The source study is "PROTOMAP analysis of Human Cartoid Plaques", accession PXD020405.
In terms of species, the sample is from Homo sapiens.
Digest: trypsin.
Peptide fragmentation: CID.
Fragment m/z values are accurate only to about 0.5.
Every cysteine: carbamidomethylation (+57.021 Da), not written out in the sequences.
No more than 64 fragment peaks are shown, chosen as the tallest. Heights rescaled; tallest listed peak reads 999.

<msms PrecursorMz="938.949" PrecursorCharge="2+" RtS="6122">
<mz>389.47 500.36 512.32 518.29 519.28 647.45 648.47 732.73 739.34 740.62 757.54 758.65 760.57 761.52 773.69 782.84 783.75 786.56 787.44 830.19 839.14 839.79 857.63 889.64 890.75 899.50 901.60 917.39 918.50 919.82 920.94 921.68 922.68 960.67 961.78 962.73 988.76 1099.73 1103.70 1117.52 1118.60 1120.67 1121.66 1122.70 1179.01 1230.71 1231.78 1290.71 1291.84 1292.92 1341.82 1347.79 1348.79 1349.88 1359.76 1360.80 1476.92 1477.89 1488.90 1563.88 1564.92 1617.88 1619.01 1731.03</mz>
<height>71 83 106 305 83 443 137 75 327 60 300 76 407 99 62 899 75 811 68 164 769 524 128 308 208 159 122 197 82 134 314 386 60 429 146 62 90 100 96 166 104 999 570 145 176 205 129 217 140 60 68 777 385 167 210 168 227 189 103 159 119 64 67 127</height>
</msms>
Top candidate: AELSEGK[+42.0106]CAELEEELK
Match confidence: strong
Theoretical neutral mass: 1875.8772 Da
Protein: Tropomyosin alpha-1 chain (TPM1, P09493)
Species: Homo sapiens
Peak assignments:
1120.67  y9
782.84  y13 2+
1347.79  y11
839.14  y14 2+
1121.66  y9 M+1
647.45  y5
960.67  y8
760.57  y6
1348.79  y11 M+1
739.34  y12 2+
889.64  y7
518.29  y4
757.54  b7
1476.92  y12
1290.71  y10
1359.76  b12
890.75  y7 M+1
1230.71  b11
917.39  b8
1477.89  y12 M+1
1360.80  b12 M+1
1117.52  b10
830.19  y14-H2O 2+
899.50  b8-H2O
1563.88  y13
961.78  y8 M+1
1291.84  y10 M+1
648.47  y5 M+1
1231.78  b11 M+1
1731.03  b15
1564.92  y13 M+1
512.32  b5-H2O
1118.60  b10 M+1
1488.90  b13
761.52  y6 M+1
1103.70  y9-NH3
500.36  y4-H2O
519.28  y4 M+1
918.50  b8 M+1
758.65  b7 M+1
389.47  y3
1341.82  b12-H2O
1619.01  b14 M+1
1617.88  b14
773.69  y13-H2O 2+
740.62  b7-NH3